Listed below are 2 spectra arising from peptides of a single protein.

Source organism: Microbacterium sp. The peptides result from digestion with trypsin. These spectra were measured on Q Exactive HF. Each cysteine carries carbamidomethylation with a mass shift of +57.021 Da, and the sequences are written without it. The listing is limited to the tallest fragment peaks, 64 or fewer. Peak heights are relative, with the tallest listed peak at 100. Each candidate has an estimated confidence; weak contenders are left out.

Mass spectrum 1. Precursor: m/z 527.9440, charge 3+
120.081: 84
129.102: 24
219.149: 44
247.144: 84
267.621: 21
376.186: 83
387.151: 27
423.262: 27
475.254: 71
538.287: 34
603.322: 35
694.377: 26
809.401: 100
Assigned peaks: 423.26 is y3; 538.29 is y4; 694.38 is y6; 809.40 is y7; 247.14 is b2; 376.19 is b3; 475.25 is b4; 603.32 is b5; 129.10 is y1-H2O; 219.15 is a2; 387.15 is int DGVD; 120.08 is Imm-F
Best hit: FVEVQVADGVDYIK, high, 99%

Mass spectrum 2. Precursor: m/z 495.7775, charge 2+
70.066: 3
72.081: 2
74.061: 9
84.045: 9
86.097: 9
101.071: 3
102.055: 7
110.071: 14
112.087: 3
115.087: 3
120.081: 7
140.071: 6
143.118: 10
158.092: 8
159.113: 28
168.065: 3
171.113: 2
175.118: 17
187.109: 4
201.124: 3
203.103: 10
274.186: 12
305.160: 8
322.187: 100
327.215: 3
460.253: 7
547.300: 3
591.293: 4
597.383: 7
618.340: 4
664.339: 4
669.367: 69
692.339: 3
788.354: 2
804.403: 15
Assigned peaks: 175.12 is y1; 322.19 is y2; 664.34 is y6; 171.11 is b2; 327.22 is b3; 669.37 is b7; 158.09 is y1-NH3; 305.16 is y2-NH3; 143.12 is a2; 72.08 is Imm-V; 86.10 is Imm-L/I; 112.09 is Imm-R-NH3; 120.08 is Imm-F
Best hit: GLRGVADFR, high, 98%

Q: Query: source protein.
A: Amidohydrolase (DC432_14890, A0A2T7VZK8, Microbacterium testaceum).

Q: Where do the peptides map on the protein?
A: GLRGVADFR (105-113), FVEVQVADGVDYIK (147-160).

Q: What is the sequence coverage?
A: Of 388 residues, they cover 23 (6%).